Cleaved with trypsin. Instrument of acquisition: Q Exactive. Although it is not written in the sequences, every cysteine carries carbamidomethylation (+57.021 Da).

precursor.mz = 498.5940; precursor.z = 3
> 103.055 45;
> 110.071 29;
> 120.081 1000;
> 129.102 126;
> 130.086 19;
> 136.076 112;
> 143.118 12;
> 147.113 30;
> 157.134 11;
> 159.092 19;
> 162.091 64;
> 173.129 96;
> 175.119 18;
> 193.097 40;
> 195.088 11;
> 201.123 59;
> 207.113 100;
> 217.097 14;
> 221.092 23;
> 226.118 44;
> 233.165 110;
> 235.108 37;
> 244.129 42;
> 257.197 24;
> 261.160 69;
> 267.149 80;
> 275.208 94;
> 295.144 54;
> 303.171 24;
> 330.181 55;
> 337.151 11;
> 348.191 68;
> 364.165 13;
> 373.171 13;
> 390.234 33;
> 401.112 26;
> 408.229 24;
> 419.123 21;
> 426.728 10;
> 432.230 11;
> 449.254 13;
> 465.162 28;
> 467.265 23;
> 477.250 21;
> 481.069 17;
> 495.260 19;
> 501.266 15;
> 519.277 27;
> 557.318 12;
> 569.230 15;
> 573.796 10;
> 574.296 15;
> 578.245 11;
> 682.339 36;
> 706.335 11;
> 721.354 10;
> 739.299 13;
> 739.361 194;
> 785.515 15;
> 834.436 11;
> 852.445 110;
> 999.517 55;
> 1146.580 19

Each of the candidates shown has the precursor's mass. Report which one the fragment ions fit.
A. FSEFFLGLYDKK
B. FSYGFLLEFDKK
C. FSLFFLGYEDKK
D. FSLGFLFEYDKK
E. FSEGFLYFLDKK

Option C.

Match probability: 99%
Fragment annotation: Imm-F 120.081; y6+ 739.361; y1-H2O+ 129.102; Imm-Y 136.076; int. LF-CO 233.165; y7+ 852.445; a2+ 207.113; int. SL-CO 173.129; y2+ 275.208; int. FF-CO 267.149; int. LF 261.160; b3+ 348.191; int. SL 201.123; b3-H2O+ 330.181; y8+ 999.517; int. FF 295.144; int. DK 244.129; int. GY-CO 193.097; b2+ 235.108; y5+ 682.339; y3+ 390.234; y1+ 147.113; int. GYED 465.162; y4+ 519.277; y2-H2O+ 257.197; int. LFF 408.229; a4+ 467.265; int. GY 221.092; b4-H2O+ 477.250; b4+ 495.260; y1-NH3+ 130.086; y9+ 1146.580; y4-H2O+ 501.266; b2-H2O+ 217.097; int. EDK 373.171; y7-H2O+ 834.436; y6-H2O+ 721.354; y9++ 573.796; y7++ 426.728